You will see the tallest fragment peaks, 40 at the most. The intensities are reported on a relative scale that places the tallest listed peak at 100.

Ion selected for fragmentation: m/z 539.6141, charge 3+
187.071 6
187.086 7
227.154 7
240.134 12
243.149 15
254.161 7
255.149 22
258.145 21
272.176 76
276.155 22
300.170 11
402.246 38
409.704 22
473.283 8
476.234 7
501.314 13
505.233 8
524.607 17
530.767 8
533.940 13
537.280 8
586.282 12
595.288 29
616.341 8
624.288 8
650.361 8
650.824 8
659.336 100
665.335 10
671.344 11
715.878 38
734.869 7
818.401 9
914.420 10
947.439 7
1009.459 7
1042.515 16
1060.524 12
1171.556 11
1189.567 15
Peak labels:
* 276.155 = y2
* 476.234 = y4
* 818.401 = y7
* 409.704 = y7 2+
* 947.439 = y8
* 1060.524 = y9
* 530.767 = y9 2+
* 1189.567 = y10
* 595.288 = y10 2+
* 659.336 = y11 2+
* 715.878 = y12 2+
* 300.170 = b2
* 671.344 = b11 2+
* 258.145 = y2-H2O
* 1042.515 = y9-H2O
* 1171.556 = y10-H2O
* 586.282 = y10-H2O 2+
* 650.824 = y11-NH3 2+
* 272.176 = a2
* 533.940 = parent-NH3 3+
* 187.071 = internal DA
Top hit: WIKELEARDAEEK
Confidence in the match: near certain
Chemical formula: C71H113N19O24 | Calculated mass: 1615.8206 Da | Precursor mass error: -0.1 ppm | Measured neutral mass: 1615.820 Da | Stretches of unproven order: A7-D9, A10-E11, E12-K13

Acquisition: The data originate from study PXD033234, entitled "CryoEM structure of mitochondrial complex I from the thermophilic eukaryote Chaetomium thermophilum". Organism(s): Thermochaetoides thermophila. Sample conditions: material: purified mitochondrial complex I. Protease: trypsin. For these measurements the instrument was Orbitrap Fusion Lumos and fragmentation was done by HCD.